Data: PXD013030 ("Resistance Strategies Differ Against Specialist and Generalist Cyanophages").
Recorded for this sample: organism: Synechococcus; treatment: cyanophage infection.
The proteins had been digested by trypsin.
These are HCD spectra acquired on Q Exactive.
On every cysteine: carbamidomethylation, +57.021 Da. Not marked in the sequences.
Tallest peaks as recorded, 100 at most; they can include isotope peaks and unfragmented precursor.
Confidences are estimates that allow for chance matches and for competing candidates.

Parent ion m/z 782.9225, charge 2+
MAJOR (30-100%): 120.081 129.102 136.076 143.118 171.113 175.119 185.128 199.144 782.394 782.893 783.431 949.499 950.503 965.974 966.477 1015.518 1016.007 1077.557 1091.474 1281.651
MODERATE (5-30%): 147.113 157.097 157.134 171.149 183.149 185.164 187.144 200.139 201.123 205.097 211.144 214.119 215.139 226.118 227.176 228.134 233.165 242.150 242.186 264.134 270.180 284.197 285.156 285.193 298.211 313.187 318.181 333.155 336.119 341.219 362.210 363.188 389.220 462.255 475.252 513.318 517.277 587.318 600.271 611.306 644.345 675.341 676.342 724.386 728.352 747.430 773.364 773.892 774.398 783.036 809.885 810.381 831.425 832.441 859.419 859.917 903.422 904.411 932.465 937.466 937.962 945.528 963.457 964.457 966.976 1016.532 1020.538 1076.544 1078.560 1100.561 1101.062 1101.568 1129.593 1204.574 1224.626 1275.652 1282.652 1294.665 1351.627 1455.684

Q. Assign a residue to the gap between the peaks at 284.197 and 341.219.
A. The difference is 57.022, which corresponds to glycine (G), residue mass 57.021.

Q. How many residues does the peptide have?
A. A total of 15 residues.

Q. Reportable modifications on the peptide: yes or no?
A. Yes, deamidation on Q14.

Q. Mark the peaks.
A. 147.11 is y1 +K, 363.19 is y3 +SQ[Deamidated], 462.26 is y4 +V, 724.39 is y6 +YV, 949.50 is y8 +PQ, 475.25 is y8++, 1020.54 is y9 +A, 1077.56 is y10 +G, 1224.63 is y11 +F, 1281.65 is y12 +G, 185.13 is b2 +LA, 284.20 is b3 +V, 341.22 is b4 +G, 129.10 is y1-H2O, 932.47 is y8-NH3, 157.13 is a2, 226.12 is int GAP, 228.13 is int AVG, 333.16 is int GFGA, 362.21 is int YVV, 587.32 is int PQYVV, 120.08 is imm F, 136.08 is imm Y, 950.50 is y8 iso1, 1078.56 is y10 iso1, 1282.65 is y12 iso1

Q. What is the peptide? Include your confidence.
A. LAVGFGAPQYVVSQ[Deamidated]K (very high, 98%)

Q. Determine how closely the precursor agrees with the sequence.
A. +0.5 ppm, based on a calculated m/z of 782.9221.

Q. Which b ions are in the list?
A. b2, b3 and b4.

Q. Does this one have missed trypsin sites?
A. No, none.